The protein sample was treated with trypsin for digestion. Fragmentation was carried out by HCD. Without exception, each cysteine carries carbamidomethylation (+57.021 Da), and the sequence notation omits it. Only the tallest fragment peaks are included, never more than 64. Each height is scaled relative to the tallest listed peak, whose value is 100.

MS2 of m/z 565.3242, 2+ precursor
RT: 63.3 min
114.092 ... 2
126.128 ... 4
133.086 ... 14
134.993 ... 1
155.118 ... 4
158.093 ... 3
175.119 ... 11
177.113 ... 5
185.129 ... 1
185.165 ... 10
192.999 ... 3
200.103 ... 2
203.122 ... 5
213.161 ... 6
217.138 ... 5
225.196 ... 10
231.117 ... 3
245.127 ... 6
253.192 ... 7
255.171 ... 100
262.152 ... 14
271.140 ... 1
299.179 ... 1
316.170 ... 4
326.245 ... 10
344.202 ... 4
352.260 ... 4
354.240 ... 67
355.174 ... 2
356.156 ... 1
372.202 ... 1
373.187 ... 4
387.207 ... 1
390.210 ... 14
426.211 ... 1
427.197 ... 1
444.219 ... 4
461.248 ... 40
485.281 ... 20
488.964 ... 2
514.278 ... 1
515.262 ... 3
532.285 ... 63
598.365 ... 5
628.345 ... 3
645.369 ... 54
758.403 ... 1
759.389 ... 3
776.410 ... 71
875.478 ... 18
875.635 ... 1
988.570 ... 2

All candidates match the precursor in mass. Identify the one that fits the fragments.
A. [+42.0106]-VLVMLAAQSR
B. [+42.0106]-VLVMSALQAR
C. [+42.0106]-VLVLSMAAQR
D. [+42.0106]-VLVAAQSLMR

A, which is [+42.0106]-VLVMLAAQSR. The matched b and y ions number 13 for A, 8 for B, 6 for C and 6 for D.

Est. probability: 99%
What each peak is:
a1: 114.092
y1-NH3: 158.093
y1: 175.119
internal LA: 185.129
internal LV-CO: 185.165
internal AQ: 200.103
internal VM-CO: 203.122
internal LV: 213.161
internal VM: 231.117
y2-NH3: 245.127
b2: 255.171
y2: 262.152
internal AAQ: 271.140
internal MLA: 316.170
a3: 326.245
internal LVM: 344.202
b3: 354.240
y3-H2O: 372.202
y3-NH3: 373.187
internal MLAA: 387.207
y3: 390.210
y4-NH3: 444.219
y4: 461.248
b4: 485.281
y5-H2O: 514.278
y5-NH3: 515.262
y5: 532.285
b5: 598.365
y6-NH3: 628.345
y6: 645.369
y7-H2O: 758.403
y7-NH3: 759.389
y7: 776.410
y8: 875.478
y9: 988.570